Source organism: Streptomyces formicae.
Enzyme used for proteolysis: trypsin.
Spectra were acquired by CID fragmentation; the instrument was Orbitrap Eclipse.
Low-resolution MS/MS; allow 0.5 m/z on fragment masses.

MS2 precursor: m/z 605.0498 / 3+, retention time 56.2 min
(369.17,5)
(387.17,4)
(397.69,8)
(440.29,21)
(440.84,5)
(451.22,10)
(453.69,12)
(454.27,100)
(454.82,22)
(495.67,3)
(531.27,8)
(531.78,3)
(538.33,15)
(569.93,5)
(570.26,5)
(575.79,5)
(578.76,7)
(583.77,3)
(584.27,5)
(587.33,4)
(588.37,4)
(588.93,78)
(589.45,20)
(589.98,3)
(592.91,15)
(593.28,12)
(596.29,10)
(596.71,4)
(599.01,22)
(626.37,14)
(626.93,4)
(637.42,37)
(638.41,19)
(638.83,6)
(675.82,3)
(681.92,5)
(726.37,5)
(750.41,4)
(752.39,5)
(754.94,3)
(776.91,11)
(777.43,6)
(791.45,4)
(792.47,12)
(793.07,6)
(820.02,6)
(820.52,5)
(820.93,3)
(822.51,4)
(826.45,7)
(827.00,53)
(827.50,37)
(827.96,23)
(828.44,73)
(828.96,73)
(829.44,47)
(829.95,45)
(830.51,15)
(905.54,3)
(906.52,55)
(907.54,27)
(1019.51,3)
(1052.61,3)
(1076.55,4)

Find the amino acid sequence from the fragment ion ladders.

The 3+ precursor ion, m/z 605.0498, has neutral mass 1812.128 Da.

From the C-terminus, the y series, with water plus one proton (19.018) as its origin:
y1 451.22: +432.20 = K(+304.21)
y2 538.33: +87.11 = S
y3 637.42: +99.09 = V
y4 752.39: +114.97 = D
y6 906.52: +154.13 = possibly G + P (order not shown)
y7 1019.51: +112.99 = L/I
y8 1076.55: +57.04 = G
Interval from the last y ion to the full peptide (MH+): 736.58 = K(+304.21) with the terminal +304.21

That gives (tmtpro)-K(tmtpro)GL<gap 154.13>DVSK(tmtpro); these steps do not settle the rest. L stands for leucine or isoleucine, which have the same mass.

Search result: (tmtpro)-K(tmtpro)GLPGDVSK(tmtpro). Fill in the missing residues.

154.13 Da is PG, whose residues add up to 154.074.
Whole peptide: calculated 1812.129 Da, measured 1812.128.

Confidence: very strong
Fragment annotation: 451.22 [y1], 453.69 [y6++], 531.27 [b5++], 538.33 [y2], 588.93 [b6++], 599.01 [parent-H2O+++], 637.42 [y3], 681.92 [b8++], 752.39 [y4], 792.47 [y5-NH3], 906.52 [y6], 1019.51 [y7], 1076.55 [y8]